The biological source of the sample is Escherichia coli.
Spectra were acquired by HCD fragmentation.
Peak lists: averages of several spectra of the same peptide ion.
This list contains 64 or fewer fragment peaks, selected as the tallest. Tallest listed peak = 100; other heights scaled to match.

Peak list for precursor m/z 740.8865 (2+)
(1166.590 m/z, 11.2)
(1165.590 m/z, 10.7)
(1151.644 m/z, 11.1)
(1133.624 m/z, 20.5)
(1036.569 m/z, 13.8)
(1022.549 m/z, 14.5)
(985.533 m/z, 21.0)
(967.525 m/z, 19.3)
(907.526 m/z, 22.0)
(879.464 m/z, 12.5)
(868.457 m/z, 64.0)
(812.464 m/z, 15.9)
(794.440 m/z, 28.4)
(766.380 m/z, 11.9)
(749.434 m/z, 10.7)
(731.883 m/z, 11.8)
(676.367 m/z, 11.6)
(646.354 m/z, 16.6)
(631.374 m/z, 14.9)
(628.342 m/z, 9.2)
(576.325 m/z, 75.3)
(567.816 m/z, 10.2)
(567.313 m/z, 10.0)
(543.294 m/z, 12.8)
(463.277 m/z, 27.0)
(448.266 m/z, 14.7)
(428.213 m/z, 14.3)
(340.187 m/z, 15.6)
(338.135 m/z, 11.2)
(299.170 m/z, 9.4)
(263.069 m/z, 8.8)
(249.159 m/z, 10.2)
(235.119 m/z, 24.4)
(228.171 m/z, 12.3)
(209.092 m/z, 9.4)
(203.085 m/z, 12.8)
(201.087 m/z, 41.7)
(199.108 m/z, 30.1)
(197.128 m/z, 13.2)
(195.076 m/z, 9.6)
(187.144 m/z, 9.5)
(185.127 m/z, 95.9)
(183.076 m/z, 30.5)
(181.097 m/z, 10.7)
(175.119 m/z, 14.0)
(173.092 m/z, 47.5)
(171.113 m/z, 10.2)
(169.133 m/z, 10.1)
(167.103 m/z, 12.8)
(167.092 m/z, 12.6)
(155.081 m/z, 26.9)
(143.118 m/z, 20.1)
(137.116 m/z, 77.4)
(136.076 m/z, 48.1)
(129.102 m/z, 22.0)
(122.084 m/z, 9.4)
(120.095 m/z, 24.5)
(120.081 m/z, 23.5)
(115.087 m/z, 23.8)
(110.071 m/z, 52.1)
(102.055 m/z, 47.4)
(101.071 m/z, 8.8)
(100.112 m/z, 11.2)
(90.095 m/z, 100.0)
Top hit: EAEPEIYNAIR(+10.01)R(+10.01) 99%
PTMs: a heavy SILAC label on R11 and a heavy SILAC label on R12; Bonds covered: 6 of 11; Stretches of unproven order: P4-E5, Y7-R11
Ion assignments:
(1166.590 m/z, 11.2) "?"
(1165.590 m/z, 10.7) "?"
(1151.644 m/z, 11.1) "y9"
(1133.624 m/z, 20.5) "y9-H2O"
(1036.569 m/z, 13.8) "?"
(1022.549 m/z, 14.5) "?"
(985.533 m/z, 21.0) "?"
(967.525 m/z, 19.3) "?"
(907.526 m/z, 22.0) "?"
(879.464 m/z, 12.5) "?"
(868.457 m/z, 64.0) "?"
(812.464 m/z, 15.9) "y6"
(794.440 m/z, 28.4) "?"
(766.380 m/z, 11.9) "?"
(749.434 m/z, 10.7) "?"
(731.883 m/z, 11.8) "p-H2O(2+)"
(676.367 m/z, 11.6) "y11(2+)"
(646.354 m/z, 16.6) "?"
(631.374 m/z, 14.9) "?"
(628.342 m/z, 9.2) "?"
(576.325 m/z, 75.3) "y9(2+)"
(567.816 m/z, 10.2) "y9-NH3(2+)"
(567.313 m/z, 10.0) "?"
(543.294 m/z, 12.8) "?"
(463.277 m/z, 27.0) "y7(2+)"
(448.266 m/z, 14.7) "?"
(428.213 m/z, 14.3) "?"
(340.187 m/z, 15.6) "internal-PEI"
(338.135 m/z, 11.2) "?"
(299.170 m/z, 9.4) "internal-NAI"
(263.069 m/z, 8.8) "?"
(249.159 m/z, 10.2) "?"
(235.119 m/z, 24.4) "?"
(228.171 m/z, 12.3) "?"
(209.092 m/z, 9.4) "?"
(203.085 m/z, 12.8) "?"
(201.087 m/z, 41.7) "b2"
(199.108 m/z, 30.1) "?"
(197.128 m/z, 13.2) "?"
(195.076 m/z, 9.6) "?"
(187.144 m/z, 9.5) "?"
(185.127 m/z, 95.9) "y1"
(183.076 m/z, 30.5) "b2-H2O"
(181.097 m/z, 10.7) "?"
(175.119 m/z, 14.0) "?"
(173.092 m/z, 47.5) "a2"
(171.113 m/z, 10.2) "?"
(169.133 m/z, 10.1) "?"
(167.103 m/z, 12.8) "?"
(167.092 m/z, 12.6) "?"
(155.081 m/z, 26.9) "?"
(143.118 m/z, 20.1) "?"
(137.116 m/z, 77.4) "?"
(136.076 m/z, 48.1) "Imm-Y"
(129.102 m/z, 22.0) "?"
(122.084 m/z, 9.4) "?"
(120.095 m/z, 24.5) "?"
(120.081 m/z, 23.5) "?"
(115.087 m/z, 23.8) "?"
(110.071 m/z, 52.1) "?"
(102.055 m/z, 47.4) "a1"
(101.071 m/z, 8.8) "?"
(100.112 m/z, 11.2) "?"
(90.095 m/z, 100.0) "?"